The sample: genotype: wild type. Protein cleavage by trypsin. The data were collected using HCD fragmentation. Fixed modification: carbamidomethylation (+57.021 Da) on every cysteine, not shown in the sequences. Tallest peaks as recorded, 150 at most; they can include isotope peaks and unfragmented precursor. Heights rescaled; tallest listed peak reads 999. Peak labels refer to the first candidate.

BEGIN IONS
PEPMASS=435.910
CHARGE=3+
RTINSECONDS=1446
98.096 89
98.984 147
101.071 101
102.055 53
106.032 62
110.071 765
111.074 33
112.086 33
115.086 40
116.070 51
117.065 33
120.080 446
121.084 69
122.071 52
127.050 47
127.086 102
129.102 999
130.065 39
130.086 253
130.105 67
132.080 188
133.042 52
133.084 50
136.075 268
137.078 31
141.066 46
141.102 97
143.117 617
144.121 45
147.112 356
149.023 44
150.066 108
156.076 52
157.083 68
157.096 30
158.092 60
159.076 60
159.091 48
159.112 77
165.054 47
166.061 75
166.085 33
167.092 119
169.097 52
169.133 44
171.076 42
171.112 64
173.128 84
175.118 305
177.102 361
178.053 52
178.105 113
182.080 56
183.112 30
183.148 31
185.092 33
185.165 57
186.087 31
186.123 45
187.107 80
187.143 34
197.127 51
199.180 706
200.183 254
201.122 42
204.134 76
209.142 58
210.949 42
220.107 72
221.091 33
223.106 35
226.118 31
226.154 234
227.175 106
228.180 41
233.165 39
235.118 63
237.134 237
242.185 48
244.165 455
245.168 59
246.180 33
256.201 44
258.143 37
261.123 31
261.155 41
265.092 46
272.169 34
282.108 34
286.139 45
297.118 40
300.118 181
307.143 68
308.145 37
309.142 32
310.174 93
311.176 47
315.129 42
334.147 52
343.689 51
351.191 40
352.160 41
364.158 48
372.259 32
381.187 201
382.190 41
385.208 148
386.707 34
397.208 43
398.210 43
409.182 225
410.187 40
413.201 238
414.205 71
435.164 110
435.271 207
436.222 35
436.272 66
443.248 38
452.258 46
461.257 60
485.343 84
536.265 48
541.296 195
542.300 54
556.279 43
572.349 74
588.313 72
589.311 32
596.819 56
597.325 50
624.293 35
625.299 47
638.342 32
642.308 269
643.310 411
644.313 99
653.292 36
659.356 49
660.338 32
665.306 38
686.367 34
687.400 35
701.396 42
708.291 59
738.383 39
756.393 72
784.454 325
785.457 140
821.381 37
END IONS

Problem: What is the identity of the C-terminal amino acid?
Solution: Lysine (K).

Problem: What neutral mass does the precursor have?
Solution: Applying (m/z − 1.00728) × 3 yields 1304.708 Da.

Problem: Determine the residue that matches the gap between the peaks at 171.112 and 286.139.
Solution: The interval measures 115.027 and matches aspartate (D), residue mass 115.027.

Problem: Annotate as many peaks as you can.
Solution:
immonium H: 110.07
immonium H 13C: 111.07
y_1-H2O: 129.10
y_1-NH3: 130.09
y_1-H2O 13C: 130.11
a_2: 143.12
a_2 13C: 144.12
y_1: 147.11
b_2: 171.11
y_2-H2O: 226.15
y_2: 244.17
y_2 13C: 245.17
a_3: 258.14
internal-PSD-H2O: 282.11
b_3: 286.14
internal-PSD: 300.12
internal-DVH: 352.16
y_3: 372.26
b_4: 385.21
internal-GDVH: 409.18
internal-GDVH 13C: 410.19
internal-PSDL: 413.20
internal-PSDL 13C: 414.21
y_8-H2O²⁺: 452.26
y_8²⁺: 461.26
y_4: 485.34
internal-PSDLK: 541.30
internal-PSDLK 13C: 542.30
y_11²⁺: 596.82
y_11²⁺ 13C: 597.33
y_6: 687.40
y_7: 784.45
y_7 13C: 785.46
b_8: 821.38

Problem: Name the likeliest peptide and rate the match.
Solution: IGDVHPSDLKPK
Confidence: 0.99
Could also be: nothing close

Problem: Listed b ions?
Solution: b2, b3, b4 and b8.

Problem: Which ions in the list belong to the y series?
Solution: y1, y2, y3, y4, y6, y7, y8 and y11.

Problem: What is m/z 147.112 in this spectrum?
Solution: It is y_1 at m/z 147.112: the last residue (K), charge 1+.